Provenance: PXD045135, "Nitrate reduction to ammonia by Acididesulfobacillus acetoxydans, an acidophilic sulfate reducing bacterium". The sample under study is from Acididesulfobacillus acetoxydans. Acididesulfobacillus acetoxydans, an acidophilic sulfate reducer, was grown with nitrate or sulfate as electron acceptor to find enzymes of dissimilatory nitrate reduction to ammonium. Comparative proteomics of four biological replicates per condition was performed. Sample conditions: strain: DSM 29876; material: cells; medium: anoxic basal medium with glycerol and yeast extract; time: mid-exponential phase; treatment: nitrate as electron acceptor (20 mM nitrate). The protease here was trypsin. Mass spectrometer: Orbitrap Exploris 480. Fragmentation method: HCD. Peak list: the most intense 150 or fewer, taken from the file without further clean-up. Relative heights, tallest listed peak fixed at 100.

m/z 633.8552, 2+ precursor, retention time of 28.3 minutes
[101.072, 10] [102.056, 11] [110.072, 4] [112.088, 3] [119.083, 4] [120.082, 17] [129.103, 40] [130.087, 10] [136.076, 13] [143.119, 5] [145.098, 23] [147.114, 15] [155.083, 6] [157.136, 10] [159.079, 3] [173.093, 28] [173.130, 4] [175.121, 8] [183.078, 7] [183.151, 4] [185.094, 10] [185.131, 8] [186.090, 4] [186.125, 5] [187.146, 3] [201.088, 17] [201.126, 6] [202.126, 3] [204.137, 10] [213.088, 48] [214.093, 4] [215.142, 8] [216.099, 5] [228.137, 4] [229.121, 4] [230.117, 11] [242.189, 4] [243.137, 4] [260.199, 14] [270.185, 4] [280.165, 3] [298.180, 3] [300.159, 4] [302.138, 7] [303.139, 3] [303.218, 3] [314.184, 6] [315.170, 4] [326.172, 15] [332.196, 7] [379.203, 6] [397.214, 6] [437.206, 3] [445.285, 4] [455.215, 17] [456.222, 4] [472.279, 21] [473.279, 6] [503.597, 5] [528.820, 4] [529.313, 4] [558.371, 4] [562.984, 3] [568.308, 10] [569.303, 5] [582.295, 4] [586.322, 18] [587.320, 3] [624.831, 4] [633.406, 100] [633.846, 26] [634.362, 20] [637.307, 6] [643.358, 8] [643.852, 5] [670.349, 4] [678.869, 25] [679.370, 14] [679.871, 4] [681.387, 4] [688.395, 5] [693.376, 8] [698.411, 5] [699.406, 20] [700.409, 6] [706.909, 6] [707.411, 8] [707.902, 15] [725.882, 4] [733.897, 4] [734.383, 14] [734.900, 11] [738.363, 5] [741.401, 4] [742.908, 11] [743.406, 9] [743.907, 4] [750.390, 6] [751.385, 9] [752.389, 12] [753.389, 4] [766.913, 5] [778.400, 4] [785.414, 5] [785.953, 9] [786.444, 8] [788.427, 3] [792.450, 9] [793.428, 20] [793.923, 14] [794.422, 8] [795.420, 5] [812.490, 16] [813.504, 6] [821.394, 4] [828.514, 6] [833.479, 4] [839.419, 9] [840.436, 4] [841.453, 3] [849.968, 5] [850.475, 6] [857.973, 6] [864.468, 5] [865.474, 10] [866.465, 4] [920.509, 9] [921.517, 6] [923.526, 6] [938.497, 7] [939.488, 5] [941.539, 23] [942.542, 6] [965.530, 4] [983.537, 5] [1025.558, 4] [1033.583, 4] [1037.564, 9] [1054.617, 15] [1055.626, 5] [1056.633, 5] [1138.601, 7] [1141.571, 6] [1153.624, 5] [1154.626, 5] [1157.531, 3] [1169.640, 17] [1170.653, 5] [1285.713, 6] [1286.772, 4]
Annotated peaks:
102.056  imm. E
129.103  y1-H2O
130.087  y1-NH3
147.114  y1
185.094  a2
213.088  b2
214.093  b2 M+1
242.189  y2-H2O
260.199  y2
298.180  a3
326.172  b3
437.206  b4-H2O
455.215  b4
456.222  b4 M+1
472.279  y4
473.279  y4 M+1
586.322  y5
587.320  y5 M+1
681.387  b6
699.406  y6
700.409  y6 M+1
778.400  b7-NH3
812.490  y7
923.526  y8-H2O
941.539  y8
942.542  y8 M+1
1054.617  y9
1055.626  y9 M+1
1056.633  y9 M+2
1169.640  y10
Candidates:
1. PDIEILNPDLK 0.99
Elemental formula: C57H95N13O19; Backbone bonds with an ion: 9 of 10; From protein: DNA-directed RNA polymerase subunit alpha (rpoA, A0A8S0W1Z5); Residues: 116-126; Neutral mass: 1265.696 Da; Order taken from the database: P8-D9